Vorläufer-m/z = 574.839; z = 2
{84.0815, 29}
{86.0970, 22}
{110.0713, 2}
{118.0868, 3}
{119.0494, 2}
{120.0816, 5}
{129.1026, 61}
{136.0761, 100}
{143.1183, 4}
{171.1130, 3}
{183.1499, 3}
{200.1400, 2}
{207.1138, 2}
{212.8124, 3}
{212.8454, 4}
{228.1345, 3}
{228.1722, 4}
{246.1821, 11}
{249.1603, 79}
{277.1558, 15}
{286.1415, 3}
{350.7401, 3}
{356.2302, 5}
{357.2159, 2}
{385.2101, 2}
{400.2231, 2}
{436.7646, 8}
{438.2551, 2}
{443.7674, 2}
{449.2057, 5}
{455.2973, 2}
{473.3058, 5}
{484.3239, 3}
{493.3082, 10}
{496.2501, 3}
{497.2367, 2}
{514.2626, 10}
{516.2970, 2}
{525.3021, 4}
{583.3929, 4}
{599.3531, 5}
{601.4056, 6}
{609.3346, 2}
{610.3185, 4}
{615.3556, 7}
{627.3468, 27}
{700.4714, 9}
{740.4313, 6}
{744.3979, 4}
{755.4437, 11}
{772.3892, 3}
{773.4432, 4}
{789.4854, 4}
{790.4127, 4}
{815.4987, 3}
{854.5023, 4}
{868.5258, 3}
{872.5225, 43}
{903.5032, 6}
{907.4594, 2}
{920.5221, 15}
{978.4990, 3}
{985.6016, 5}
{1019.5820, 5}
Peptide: YLGDVKNIKV
Match probability: 99%
PTMs: none
Explained intensity: 65%
Cleavages seen: 9 of 9
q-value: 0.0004
Protein's organism: Homo sapiens
Residues whose order the peaks leave open: none
Peak assignments: 84.0815 (immonium K-17), 86.0970 (immonium L/I), 118.0868 (y1), 136.0761 (immonium Y), 143.1183 (internal-LG-28), 171.1130 (internal-LG), 200.1400 (internal-NI-28), 228.1345 (internal-NI), 228.1722 (y2-18), 246.1821 (y2), 249.1603 (a2), 277.1558 (b2), 286.1415 (internal-LGD), 350.7401 (y6^2+), 356.2302 (internal-KNI), 385.2101 (internal-LGDV), 400.2231 (internal-GDVK), 436.7646 (y8^2+), 449.2057 (b4), 455.2973 (y4-18), 473.3058 (y4), 484.3239 (internal-KNIK), 493.3082 (y9^2+), 516.2970 (b9^2+), 601.4056 (y5), 700.4714 (y6), 790.4127 (b7), 815.4987 (y7), 854.5023 (y8-18), 872.5225 (y8), 903.5032 (b8), 985.6016 (y9)

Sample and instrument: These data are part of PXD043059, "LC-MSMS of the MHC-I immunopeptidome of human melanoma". Species of origin: Homo sapiens. Sample details: extract: MHC class I immunoprecipitated peptides. No protease was added before measurement. Measured on orbitrap.